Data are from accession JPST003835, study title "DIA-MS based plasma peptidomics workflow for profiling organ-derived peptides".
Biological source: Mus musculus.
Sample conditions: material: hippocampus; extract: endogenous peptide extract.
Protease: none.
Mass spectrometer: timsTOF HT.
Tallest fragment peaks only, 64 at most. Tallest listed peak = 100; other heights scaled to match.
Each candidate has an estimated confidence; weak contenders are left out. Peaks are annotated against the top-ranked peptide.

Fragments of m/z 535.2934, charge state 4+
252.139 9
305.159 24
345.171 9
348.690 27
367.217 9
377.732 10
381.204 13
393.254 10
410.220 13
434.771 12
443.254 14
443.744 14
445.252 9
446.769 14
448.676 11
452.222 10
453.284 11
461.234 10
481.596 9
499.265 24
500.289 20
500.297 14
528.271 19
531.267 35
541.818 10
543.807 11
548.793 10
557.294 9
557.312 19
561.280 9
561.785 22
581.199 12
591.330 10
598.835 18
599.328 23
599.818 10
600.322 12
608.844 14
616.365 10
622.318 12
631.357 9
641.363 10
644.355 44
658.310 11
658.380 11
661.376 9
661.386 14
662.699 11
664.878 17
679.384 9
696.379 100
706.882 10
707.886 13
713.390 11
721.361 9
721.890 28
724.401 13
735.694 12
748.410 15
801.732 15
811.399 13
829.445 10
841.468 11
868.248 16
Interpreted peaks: y5 (599.328); y6 (696.379); y6^2+ (348.690); y7 (811.399); b3 (345.171); b5 (531.267); b6 (644.355); b8^2+ (443.744); b9^2+ (500.289); b12^3+ (443.254); b13^2+ (721.890); b13^3+ (481.596); y10-H2O^2+ (561.280); y10-NH3^2+ (561.785); b11-H2O^2+ (598.835); b13-NH3^2+ (713.390); int PSHRI (591.330)
Candidate: GRMSVLKNLQSLDPSHRIS 0.90
Modified residues: none
Elemental formula: C90H156N30O28S
Precursor error: +0.9 ppm
Bond coverage: 8 of 18
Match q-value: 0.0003
From protein: Cholecystokinin (Cck, P09240)
Position in protein: 75-93
Taxon: Mus musculus
Residues whose order the peaks leave open: G1-M3, S4-V5, K7-N8, Q10-L12, S15-S19